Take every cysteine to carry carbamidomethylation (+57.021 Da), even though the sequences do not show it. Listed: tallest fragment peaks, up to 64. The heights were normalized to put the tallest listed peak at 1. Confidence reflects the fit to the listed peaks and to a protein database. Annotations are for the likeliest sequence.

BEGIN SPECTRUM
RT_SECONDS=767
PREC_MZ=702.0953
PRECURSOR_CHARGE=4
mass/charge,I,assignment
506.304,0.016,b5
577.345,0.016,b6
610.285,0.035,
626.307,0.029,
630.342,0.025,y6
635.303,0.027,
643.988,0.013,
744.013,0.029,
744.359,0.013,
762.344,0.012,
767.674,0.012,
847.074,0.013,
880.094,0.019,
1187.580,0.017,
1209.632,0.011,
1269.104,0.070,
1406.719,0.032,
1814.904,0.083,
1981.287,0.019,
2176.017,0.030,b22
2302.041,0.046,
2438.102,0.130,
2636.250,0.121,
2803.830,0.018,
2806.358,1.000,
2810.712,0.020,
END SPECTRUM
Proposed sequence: AVVVHAGEDDLGRGGNQASVENGNAGRR (prob. 60%); or another sequence or form (prob. 40%)
Observed mass: 2804.352 Da

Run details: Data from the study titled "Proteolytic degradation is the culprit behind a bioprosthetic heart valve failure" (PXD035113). Material from Homo sapiens was analysed. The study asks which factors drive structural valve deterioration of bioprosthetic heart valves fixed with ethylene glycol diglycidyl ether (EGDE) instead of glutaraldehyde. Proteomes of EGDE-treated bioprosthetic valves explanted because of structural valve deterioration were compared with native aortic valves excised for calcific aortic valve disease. Proteins were cut into peptides with trypsin. The measurements were made on maXis.